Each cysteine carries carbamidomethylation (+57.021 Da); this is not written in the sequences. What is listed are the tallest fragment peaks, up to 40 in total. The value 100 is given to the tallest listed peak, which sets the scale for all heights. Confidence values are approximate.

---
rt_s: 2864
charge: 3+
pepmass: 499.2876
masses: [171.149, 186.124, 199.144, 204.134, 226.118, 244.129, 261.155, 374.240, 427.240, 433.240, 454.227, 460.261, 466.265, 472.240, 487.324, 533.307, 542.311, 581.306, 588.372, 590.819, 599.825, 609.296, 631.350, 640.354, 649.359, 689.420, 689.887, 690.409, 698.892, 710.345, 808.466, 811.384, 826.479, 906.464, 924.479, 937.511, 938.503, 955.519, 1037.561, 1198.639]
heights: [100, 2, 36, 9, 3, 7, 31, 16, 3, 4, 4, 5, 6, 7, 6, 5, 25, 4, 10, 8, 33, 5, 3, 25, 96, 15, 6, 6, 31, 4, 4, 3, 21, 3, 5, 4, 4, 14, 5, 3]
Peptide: VVVDKEHTTIIGGK
Probability: 0.99
Precursor mass error: +0.3 ppm | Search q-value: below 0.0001 | Species: Aquifex aeolicus
What each peak is: 171.149: a2; 186.124: y2-H2O; 199.144: b2; 204.134: y2; 244.129: y3-NH3; 261.155: y3; 374.240: y4; 433.240: y12+++; 466.265: y13+++; 472.240: internal VDKE; 487.324: y5; 533.307: y10-H2O++; 542.311: y10++; 588.372: y6; 590.819: y11-H2O++; 599.825: y11++; 640.354: y12-H2O++; 649.359: y12++; 689.420: y7; 689.887: y13-H2O++; 698.892: y13++; 808.466: y8-H2O; 826.479: y8; 937.511: y9-H2O; 955.519: y9; 1198.639: y11

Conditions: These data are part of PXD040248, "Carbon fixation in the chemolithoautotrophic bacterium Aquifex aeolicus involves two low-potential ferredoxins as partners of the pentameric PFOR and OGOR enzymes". Source species: Aquifex aeolicus. Experimental condition: strain: VF5; material: cells; medium: SME mineral medium with thiosulfate under H2/CO2; time: late exponential phase; extract: total protein extract (5% SDS), S-Trap digestion. The enzyme used for digestion was trypsin. Mass spectrometer: Q Exactive. Fragmentation method: HCD.